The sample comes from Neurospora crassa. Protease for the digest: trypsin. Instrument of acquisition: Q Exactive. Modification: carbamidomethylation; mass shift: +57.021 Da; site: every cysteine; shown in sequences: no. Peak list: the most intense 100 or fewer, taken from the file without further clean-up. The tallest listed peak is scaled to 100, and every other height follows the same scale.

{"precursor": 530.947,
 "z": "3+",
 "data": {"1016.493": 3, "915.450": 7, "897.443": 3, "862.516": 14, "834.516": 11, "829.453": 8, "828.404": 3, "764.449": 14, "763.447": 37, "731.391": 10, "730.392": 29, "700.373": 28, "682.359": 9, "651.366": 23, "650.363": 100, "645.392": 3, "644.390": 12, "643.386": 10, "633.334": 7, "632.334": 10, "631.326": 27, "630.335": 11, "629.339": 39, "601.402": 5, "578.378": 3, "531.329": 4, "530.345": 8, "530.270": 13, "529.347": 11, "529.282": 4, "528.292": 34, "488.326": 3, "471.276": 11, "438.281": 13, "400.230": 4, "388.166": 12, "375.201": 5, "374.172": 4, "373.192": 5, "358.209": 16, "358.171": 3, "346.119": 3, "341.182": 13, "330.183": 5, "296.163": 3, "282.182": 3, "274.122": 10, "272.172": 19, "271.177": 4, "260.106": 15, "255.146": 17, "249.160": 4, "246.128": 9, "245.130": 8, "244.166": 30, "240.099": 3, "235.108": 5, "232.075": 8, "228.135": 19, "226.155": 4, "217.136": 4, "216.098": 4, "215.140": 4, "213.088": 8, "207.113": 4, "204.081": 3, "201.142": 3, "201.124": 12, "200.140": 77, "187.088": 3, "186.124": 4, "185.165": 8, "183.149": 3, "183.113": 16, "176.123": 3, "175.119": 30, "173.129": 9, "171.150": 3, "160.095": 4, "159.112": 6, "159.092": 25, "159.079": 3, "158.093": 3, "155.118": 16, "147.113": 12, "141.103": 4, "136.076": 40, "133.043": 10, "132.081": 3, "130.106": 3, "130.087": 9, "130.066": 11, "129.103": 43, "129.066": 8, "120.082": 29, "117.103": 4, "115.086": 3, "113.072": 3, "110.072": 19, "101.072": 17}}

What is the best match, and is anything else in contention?
NIFSLTSQATGAQPR
Confidence in the match: very strong, 99%

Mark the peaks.
  175.119 y1
  272.172 y2
  400.230 y3
  471.276 y4
  528.292 y5
  629.339 y6
  700.373 y7
  915.450 y9
  1016.493 y10
  682.359 y13^2
  228.135 b2
  375.201 b3
  158.093 y1-17
  255.146 y2-17
  897.443 y9-18
  730.392 y14-17^2
  358.171 b3-17
  200.140 a2
  101.072 immonium Q
  120.082 immonium F
  176.123 y1 isotope
  201.142 a2 isotope

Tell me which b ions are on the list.
b2 and b3.